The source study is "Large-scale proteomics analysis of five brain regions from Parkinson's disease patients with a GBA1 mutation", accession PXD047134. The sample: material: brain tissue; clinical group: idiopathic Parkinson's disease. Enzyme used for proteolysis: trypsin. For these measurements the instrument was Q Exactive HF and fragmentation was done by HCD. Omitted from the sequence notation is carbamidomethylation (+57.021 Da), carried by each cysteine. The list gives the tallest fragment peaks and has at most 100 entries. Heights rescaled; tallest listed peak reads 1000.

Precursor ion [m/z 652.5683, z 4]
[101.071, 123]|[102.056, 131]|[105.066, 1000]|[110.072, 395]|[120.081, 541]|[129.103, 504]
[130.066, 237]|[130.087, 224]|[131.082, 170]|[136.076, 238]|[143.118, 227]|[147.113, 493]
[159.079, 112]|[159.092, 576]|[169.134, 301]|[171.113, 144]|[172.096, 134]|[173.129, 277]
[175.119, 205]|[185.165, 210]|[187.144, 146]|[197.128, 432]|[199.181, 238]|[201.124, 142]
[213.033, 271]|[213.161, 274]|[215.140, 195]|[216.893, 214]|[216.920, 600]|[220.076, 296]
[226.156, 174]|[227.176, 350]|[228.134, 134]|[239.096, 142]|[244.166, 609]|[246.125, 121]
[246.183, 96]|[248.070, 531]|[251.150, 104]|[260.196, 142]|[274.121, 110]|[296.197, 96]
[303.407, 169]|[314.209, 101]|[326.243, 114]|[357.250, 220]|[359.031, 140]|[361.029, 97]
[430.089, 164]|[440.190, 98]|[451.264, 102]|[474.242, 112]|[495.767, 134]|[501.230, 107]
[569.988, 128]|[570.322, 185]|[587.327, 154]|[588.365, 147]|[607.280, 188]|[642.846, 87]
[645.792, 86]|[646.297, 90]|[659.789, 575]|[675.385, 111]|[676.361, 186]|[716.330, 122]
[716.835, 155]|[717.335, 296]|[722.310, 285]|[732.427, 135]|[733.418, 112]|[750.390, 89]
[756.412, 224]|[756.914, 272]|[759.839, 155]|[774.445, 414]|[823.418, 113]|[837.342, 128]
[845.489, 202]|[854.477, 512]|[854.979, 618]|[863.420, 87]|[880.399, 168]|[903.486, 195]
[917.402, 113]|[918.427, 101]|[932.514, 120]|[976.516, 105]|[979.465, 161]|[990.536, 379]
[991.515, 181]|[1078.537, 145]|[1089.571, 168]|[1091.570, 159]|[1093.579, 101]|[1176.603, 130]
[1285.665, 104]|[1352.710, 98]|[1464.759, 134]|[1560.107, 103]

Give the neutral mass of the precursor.
Result 2606.244 Da; calc: (m/z − 1.00728) × 4.

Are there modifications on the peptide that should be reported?
No modifications to list.

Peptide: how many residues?
Residues: 21.

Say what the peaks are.
- y1, 147.113
- y2, 260.196
- y5, 588.365
- y6, 774.445
- y7, 903.486
- y8, 1089.571
- y9, 1176.603
- b5, 607.280
- b6, 722.310
- b7, 837.342
- b11++, 659.789
- b11+++, 440.190
- b12++, 716.330
- b13++, 759.839
- b15++, 917.402
- y1-H2O, 129.103
- y1-NH3, 130.087
- b4-H2O, 474.242
- E immonium, 102.056
- H immonium, 110.072
- F immonium, 120.081
- W immonium, 159.092
- b12++ iso1, 716.835

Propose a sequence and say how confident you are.
SRFTDDDKTDHLSWEWNLTIK
Conf.: almost certain, 99%

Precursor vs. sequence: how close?
That is an error of +1.5 ppm, since the calculated m/z is 652.5673.

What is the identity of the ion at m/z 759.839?
The m/z 759.839 peak is b13++, meaning the first 13 residues (SRFTDDDKTDHLS), charge 2+.

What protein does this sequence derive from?
Rho GDP-dissociation inhibitor 1 (ARHGDIA, P52565), residues 179 to 199.

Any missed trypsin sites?
2; cleavage was missed after R2 and K8.